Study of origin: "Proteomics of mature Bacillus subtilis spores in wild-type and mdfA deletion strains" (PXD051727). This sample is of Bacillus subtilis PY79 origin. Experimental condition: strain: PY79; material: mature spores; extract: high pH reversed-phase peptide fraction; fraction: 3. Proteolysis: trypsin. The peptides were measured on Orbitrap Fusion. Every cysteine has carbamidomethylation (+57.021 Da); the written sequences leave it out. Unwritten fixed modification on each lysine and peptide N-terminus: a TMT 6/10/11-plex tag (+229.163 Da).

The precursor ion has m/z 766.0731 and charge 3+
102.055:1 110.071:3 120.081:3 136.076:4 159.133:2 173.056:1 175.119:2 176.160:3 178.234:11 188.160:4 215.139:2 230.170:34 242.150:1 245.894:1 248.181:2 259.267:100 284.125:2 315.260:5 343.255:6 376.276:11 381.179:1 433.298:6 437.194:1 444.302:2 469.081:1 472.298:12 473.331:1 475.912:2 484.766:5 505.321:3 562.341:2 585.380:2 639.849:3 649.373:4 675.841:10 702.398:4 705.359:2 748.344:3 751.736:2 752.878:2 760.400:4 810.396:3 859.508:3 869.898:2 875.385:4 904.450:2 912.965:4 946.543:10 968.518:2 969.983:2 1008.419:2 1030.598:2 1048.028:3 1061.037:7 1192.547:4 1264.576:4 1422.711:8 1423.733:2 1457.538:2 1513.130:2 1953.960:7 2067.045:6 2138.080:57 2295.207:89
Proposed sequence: LEITSTPNQDSPLSEGK plus a sodium ion in place of a proton (+21.982 Da), site not determined
Conf.: 90%
Also possible: none close
Protein match: Superoxide dismutase [Mn] (sodA, P54375); Position in protein: 141-157; Protein's organism: Bacillus subtilis; Measured neutral mass: 2295.197 Da
Peak labels: 102.06: imm. E, 230.17: tag ion, 315.26: a1, 343.26: b1, 376.28: y1, 433.30: y2, 444.30: a2, 472.30: b2, 562.34: y3, 585.38: b3, 649.37: y4, 760.40: p-NH3 3+, 859.51: y6, 904.45: y15-NH3 2+, 912.97: y15 2+, 946.54: y7, 1422.71: y11, 1953.96: y16